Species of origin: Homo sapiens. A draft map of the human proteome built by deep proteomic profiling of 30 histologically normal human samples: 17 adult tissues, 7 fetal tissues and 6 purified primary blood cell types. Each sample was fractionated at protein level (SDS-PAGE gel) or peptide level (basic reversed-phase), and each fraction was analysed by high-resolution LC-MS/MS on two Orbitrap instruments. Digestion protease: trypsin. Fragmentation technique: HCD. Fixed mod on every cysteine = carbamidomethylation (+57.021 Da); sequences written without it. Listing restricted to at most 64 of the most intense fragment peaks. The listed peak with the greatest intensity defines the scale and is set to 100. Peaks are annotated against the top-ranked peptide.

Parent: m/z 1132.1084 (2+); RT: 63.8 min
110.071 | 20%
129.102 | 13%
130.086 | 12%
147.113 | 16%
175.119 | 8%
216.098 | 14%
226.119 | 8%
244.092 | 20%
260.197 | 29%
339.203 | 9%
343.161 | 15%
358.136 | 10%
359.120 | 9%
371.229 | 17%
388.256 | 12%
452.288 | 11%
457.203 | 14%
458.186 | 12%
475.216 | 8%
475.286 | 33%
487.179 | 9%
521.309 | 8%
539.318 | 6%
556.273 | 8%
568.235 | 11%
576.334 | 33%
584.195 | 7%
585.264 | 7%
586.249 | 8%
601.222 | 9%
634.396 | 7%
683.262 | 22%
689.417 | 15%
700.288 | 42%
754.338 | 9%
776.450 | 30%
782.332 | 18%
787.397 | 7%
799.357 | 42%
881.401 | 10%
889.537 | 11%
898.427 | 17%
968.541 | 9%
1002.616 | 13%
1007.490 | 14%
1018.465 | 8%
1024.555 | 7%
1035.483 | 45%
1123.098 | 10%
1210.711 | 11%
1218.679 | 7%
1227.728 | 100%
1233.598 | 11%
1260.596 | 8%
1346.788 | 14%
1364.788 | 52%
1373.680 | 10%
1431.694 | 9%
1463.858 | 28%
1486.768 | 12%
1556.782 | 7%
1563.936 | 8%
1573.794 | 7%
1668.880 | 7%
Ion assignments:
mz,ion
147.113,y1 +K
260.197,y2 +L
388.256,y3 +Q
475.286,y4 +S
576.334,y5 +T
689.417,y6 +L
776.450,y7 +S
889.537,y8 +L
1002.616,y9 +L
1227.728,y11 +PQ
1364.788,y12 +H
1463.858,y13 +V
1024.555,y18(2+)
343.161,b3 +VDQ
458.186,b4 +D
586.249,b5 +Q
700.288,b6 +N
799.357,b7 +V
898.427,b8 +V
1035.483,b9 +H
1260.596,b11 +PQ
1373.680,b12 +L
1486.768,b13 +L
1573.794,b14 +S
787.397,b14(2+)
129.102,y1-H2O
130.086,y1-NH3
371.229,y3-NH3
1210.711,y11-NH3
1346.788,y12-H2O
568.235,b5-H2O
683.262,b6-NH3
782.332,b7-NH3
881.401,b8-NH3
1018.465,b9-NH3
1668.880,b15-H2O
1007.490,a9
1123.098,p-NH3(2+)
216.098,internal-SQ
226.119,internal-PQ
244.092,internal-DQ
339.203,internal-PQL
358.136,internal-DQN
359.120,internal-DQD
452.288,internal-PQLL
457.203,internal-DQNV
487.179,internal-DQDQ
539.318,internal-PQLLS
110.071,imm H
Best match: VDQDQNVVHPQLLSLTSQLK via the M+1 peak (90%)
Modified residues: none
Theoretical neutral mass: 2261.2016 Da
Explained intensity: 88%
From protein: Solute carrier family 12 member 5 (SLC12A5, Q9H2X9)
Position in protein: 703-722
Taxon: Homo sapiens
Neutral mass: 2262.202 Da (M+1 peak)
Stretches of unproven order: V1-D2, P10-Q11